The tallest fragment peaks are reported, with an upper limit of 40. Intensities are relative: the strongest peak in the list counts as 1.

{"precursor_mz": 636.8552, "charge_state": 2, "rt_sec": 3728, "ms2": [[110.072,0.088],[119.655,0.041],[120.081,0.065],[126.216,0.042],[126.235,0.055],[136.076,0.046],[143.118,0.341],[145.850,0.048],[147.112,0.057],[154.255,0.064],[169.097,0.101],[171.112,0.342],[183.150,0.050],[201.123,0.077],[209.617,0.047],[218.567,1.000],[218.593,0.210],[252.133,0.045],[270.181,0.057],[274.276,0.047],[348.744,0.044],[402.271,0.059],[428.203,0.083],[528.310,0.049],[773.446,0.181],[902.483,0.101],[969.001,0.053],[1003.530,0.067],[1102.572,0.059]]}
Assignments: 147.112 y_1 +K, 402.271 y_4 +AIA, 773.446 y_7 +LEE, 902.483 y_8 +E, 1003.530 y_9 +T, 171.112 b_2 +AV, 270.181 b_3 +V, 201.123 y_2-17, 143.118 a_2
Top hit: AVVTELEEAIAK
How sure: firm, 99%
Modified residues: none
Molecular formula: C56H97N13O20
Theoretical neutral mass: 1271.6973 Da
Precursor error: -1.1 ppm
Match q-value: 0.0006
From protein: Protein seele (sel, Q7JXF7)
Residues: 32-43
Taxon: Drosophila melanogaster
Observed mass: 1271.696 Da

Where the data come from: In terms of species, the sample is from Drosophila melanogaster. Sample conditions: material: flight muscle. Protein digestion was performed with trypsin. Spectra from Q Exactive HF, fragmentation method HCD.